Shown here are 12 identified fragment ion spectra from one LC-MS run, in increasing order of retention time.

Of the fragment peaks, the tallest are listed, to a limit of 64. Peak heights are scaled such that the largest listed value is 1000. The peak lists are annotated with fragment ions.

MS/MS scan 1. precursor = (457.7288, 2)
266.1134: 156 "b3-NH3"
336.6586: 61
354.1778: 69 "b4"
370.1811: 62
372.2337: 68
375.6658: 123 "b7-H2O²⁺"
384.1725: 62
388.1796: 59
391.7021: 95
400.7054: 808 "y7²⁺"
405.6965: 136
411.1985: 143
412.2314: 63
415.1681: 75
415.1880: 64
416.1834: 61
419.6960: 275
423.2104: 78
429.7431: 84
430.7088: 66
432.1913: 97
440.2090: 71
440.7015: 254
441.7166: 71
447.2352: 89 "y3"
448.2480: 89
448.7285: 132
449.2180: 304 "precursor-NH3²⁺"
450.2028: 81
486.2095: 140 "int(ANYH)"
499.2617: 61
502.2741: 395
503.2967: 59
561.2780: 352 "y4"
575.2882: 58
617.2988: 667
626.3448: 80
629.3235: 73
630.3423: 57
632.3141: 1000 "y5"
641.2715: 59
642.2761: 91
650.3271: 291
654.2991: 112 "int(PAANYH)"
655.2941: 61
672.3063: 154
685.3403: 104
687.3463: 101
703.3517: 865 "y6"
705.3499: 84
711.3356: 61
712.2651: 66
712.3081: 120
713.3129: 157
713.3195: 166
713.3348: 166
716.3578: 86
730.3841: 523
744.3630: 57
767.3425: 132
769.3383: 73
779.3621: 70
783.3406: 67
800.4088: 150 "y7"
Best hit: NPAANYHK
Estimated probability: 0.99
Mods: none
Formula: C40H59N13O12
Calculated mass: 913.4406 Da
Measured neutral mass: 913.443 Da

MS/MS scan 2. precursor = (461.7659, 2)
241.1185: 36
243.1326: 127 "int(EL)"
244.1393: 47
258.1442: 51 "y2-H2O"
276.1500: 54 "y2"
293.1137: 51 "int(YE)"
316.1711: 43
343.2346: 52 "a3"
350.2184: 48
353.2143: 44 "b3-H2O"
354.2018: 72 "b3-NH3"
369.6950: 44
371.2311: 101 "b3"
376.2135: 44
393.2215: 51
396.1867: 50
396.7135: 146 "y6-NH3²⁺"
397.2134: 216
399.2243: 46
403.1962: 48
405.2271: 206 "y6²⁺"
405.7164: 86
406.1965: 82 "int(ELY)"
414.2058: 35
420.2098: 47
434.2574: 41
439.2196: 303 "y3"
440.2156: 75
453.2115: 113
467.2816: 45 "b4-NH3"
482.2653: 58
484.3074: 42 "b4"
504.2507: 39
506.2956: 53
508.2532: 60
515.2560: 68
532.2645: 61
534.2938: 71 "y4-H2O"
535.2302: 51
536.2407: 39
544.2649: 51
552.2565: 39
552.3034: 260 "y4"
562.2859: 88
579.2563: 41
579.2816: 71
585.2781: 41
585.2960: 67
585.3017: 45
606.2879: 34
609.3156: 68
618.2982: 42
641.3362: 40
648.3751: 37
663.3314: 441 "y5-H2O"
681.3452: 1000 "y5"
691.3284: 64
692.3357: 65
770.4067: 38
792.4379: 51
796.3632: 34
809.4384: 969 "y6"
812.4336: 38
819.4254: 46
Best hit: IKELYEK
Estimated probability: 0.98
Mods: none
Formula: C43H71N9O13
Calculated mass: 921.5171 Da
Measured neutral mass: 921.517 Da

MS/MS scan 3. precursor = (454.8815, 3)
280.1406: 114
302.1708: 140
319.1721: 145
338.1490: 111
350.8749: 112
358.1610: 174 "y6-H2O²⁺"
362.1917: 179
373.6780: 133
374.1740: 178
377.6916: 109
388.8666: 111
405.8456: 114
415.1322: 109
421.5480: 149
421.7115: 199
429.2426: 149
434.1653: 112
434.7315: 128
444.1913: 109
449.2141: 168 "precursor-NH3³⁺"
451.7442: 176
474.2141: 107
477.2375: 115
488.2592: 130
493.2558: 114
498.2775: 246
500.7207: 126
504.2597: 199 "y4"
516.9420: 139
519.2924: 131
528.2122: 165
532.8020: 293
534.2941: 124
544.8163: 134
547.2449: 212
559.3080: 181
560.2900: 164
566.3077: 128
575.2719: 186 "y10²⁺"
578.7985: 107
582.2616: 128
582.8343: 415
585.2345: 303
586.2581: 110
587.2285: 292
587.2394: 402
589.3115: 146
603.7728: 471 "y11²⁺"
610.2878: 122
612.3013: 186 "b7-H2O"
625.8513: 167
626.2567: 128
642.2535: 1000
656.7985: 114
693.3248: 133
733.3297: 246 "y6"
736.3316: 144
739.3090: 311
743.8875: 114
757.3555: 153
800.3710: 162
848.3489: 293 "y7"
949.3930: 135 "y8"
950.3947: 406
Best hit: GVGSITDNDGHYK
Estimated probability: 0.99
Mods: none
Formula: C57H87N17O22
Calculated mass: 1361.6212 Da
Measured neutral mass: 1361.623 Da

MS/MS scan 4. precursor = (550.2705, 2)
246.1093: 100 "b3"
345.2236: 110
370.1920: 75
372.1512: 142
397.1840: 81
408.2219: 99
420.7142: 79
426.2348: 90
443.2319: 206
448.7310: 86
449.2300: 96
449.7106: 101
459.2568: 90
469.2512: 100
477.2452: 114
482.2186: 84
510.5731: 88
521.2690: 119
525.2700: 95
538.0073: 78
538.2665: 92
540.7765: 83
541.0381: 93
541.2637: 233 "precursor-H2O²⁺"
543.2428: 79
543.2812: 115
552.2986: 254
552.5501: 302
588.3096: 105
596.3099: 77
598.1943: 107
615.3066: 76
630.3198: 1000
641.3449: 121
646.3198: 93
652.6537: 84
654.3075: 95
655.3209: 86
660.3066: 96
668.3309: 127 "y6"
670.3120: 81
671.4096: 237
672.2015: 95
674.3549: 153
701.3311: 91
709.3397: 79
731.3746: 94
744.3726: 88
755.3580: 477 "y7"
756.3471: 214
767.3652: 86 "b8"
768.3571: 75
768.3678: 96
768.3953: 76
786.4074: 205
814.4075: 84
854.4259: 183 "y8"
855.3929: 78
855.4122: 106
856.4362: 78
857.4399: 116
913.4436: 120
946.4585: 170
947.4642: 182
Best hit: TGSVSSTFDAK
Estimated probability: 0.90
Mods: none
Formula: C46H74N12O19
Calculated mass: 1098.5193 Da
Taxon: Phocaeicola dorei
Measured neutral mass: 1098.526 Da

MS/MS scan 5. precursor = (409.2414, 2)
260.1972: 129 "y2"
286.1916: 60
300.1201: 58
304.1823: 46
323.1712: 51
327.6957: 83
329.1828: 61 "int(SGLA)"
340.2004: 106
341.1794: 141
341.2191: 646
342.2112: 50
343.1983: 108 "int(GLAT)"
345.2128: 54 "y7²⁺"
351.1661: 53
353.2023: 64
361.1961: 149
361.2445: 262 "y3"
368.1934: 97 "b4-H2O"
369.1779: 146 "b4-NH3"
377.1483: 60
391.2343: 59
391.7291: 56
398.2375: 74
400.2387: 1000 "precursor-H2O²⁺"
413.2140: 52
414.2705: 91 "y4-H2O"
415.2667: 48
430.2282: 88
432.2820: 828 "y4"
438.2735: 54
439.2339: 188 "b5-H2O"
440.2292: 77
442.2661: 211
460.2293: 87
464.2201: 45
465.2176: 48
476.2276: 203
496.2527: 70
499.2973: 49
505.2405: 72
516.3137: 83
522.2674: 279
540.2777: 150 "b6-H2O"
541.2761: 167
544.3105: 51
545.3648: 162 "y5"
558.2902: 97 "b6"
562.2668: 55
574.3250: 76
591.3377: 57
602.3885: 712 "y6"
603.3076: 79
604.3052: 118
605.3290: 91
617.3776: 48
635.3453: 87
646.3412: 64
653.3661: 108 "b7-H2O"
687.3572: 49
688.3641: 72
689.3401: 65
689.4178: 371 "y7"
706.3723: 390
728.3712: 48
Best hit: QSGLATLK
Estimated probability: 0.99
Mods: none
Formula: C35H64N10O12
Calculated mass: 816.4705 Da
Taxon: Phocaeicola dorei
Measured neutral mass: 816.468 Da

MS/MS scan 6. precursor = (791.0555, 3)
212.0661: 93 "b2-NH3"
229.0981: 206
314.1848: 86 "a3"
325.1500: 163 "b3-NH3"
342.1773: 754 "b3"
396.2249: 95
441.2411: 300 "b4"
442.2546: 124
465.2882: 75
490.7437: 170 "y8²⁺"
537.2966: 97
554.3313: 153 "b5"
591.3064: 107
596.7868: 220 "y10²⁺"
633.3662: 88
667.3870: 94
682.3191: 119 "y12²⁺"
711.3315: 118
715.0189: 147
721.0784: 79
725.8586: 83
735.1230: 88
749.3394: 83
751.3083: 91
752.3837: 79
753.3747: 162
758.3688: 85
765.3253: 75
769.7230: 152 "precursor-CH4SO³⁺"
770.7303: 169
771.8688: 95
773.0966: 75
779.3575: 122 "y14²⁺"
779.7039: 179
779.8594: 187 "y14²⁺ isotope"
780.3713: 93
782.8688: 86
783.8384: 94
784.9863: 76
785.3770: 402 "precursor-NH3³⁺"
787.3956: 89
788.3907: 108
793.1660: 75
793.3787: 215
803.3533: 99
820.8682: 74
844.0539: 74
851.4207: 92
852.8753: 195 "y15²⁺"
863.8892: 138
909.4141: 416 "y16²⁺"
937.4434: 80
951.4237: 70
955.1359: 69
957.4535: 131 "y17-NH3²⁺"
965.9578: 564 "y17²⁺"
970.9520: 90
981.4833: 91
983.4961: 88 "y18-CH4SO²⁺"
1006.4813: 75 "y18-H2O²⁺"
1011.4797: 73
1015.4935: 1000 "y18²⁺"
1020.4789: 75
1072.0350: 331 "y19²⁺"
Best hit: NNIVLLM(+15.99)GHGNPDENYNANKK
Estimated probability: 0.99
Mods: oxidation on M7
Formula: C100H159N31O34S
Calculated mass: 2370.1386 Da
Measured neutral mass: 2370.145 Da

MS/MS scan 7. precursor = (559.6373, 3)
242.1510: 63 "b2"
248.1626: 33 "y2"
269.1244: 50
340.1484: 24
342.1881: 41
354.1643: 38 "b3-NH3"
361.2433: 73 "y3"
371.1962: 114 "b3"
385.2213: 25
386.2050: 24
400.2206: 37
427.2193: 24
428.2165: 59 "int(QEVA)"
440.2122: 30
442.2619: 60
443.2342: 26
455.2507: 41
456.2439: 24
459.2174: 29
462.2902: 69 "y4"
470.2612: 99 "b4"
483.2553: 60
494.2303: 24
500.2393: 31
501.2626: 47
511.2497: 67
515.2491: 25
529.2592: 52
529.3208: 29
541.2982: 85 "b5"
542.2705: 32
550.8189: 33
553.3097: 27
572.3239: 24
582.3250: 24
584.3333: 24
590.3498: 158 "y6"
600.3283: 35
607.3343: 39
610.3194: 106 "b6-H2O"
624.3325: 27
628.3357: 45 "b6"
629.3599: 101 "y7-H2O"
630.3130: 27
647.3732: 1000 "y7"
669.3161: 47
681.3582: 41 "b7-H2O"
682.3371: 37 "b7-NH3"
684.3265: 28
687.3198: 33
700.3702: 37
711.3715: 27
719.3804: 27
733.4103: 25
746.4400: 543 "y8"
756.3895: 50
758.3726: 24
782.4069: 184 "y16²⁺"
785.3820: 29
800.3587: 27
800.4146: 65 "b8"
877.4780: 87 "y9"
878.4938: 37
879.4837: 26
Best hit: LQEVASATMVGGATLTK
Estimated probability: 0.99
Mods: none
Formula: C71H125N19O25S
Calculated mass: 1675.8815 Da
Taxon: Phocaeicola dorei
Measured neutral mass: 1675.890 Da

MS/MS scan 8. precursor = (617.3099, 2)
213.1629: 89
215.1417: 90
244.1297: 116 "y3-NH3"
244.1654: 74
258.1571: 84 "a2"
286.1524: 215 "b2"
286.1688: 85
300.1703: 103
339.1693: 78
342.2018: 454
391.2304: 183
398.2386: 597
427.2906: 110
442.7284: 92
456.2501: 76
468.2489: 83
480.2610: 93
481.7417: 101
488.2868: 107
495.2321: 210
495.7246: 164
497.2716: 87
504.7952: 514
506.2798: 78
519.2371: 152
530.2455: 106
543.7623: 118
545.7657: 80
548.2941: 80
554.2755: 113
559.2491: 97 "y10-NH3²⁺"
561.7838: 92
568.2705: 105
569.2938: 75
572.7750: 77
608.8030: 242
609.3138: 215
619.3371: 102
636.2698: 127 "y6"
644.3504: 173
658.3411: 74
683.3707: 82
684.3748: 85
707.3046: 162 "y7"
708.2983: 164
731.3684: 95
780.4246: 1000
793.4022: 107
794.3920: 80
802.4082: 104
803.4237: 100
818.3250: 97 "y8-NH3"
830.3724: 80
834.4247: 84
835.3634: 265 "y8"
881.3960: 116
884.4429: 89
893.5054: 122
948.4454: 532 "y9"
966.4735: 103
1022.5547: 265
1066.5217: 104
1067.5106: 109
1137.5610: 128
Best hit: VWLQADMEGGK
Estimated probability: 0.90
Mods: none
Formula: C54H84N14O17S
Calculated mass: 1232.5860 Da
Taxon: Phocaeicola dorei
Measured neutral mass: 1232.605 Da

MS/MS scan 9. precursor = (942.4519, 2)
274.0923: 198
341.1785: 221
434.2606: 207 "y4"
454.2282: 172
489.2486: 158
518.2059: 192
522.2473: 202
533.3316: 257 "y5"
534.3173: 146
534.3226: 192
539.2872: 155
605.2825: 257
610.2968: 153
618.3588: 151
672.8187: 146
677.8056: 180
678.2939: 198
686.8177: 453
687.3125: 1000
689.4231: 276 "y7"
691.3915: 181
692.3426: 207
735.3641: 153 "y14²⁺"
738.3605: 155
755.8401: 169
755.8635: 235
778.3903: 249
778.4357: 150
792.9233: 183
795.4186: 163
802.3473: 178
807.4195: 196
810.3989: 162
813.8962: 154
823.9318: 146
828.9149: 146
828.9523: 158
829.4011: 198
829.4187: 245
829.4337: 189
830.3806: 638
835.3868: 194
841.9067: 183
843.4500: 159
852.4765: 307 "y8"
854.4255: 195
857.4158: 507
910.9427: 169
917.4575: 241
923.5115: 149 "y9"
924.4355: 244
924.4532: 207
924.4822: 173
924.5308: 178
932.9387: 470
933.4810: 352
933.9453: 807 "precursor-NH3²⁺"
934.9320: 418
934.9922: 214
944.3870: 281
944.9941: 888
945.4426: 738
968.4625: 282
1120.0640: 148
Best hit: EGDLEQAM(+15.99)AAYGVVTSVK
Estimated probability: 0.90
Mods: oxidation on M8
Formula: C80H130N20O30S
Calculated mass: 1882.8982 Da
Measured neutral mass: 1882.889 Da

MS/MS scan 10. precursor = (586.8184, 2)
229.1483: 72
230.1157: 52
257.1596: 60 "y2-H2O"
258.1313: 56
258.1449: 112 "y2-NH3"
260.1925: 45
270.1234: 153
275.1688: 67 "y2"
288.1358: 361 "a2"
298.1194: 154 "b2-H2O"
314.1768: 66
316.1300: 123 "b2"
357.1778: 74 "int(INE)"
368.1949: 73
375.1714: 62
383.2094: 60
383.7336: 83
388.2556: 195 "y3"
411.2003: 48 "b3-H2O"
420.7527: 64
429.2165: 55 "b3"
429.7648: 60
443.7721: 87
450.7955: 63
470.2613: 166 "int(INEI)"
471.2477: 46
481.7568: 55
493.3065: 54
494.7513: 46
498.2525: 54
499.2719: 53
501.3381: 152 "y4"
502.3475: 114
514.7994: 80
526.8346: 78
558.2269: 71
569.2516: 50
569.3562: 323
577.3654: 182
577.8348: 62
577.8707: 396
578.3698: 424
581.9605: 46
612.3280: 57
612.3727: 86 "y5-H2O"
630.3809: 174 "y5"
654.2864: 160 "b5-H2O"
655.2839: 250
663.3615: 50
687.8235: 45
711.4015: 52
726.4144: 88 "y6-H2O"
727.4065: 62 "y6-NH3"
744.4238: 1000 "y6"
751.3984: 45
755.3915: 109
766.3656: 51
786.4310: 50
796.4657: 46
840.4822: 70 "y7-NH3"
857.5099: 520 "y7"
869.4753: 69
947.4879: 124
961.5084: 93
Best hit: EWINEIIQK
Estimated probability: 0.99
Mods: none
Formula: C54H85N13O16
Calculated mass: 1171.6237 Da
Measured neutral mass: 1171.622 Da

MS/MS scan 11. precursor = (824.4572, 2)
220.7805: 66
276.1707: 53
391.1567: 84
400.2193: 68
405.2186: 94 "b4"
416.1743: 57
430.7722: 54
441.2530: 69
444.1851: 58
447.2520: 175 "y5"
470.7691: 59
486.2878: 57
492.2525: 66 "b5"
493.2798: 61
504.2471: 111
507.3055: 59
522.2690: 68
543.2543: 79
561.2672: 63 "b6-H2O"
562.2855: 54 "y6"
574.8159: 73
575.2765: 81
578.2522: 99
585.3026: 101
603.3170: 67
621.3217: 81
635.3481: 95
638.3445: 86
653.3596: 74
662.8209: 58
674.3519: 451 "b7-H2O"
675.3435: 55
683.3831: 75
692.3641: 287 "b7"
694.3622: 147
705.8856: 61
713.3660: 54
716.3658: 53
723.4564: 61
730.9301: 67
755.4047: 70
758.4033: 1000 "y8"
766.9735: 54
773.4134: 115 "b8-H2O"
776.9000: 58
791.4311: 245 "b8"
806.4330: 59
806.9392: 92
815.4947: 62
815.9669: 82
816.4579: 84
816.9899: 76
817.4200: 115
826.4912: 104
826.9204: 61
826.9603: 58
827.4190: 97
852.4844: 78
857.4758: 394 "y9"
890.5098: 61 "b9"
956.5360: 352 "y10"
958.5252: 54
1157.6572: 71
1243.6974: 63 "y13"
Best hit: AVSFSSIVVPVDATAGK
Estimated probability: 0.90
Mods: none
Formula: C74H122N18O24
Calculated mass: 1646.8879 Da
Measured neutral mass: 1646.900 Da

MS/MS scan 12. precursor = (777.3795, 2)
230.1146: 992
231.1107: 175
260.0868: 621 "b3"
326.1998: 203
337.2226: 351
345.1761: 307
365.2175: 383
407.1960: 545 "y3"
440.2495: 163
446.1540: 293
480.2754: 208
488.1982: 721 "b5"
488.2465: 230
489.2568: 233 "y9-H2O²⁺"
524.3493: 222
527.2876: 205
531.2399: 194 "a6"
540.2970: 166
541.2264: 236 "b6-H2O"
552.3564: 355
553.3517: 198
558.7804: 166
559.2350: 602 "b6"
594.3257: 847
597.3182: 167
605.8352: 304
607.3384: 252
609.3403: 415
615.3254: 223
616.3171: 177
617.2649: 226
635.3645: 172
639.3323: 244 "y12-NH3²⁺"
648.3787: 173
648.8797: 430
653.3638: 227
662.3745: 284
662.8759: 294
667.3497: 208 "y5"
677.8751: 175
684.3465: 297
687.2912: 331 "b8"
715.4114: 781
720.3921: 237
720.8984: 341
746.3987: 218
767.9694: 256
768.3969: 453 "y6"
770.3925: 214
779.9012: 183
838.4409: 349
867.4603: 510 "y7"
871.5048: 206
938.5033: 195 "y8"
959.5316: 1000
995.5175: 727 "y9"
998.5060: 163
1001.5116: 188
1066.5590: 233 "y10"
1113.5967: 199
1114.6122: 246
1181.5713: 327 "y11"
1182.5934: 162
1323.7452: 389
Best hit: SGDIDAGAVTFIMEK
Estimated probability: 0.99
Mods: none
Formula: C67H108N16O24S
Calculated mass: 1552.7443 Da
Taxon: Phocaeicola dorei
Measured neutral mass: 1552.744 Da

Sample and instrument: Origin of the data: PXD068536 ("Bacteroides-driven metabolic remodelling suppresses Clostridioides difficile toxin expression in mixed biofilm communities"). Sampled organism(s): Phocaeicola dorei CL02T00C15. Sample details: strain: CL02T00C15; medium: SAB+ broth. Peptides were produced with trypsin as the protease. For these measurements the instrument was timsTOF Pro.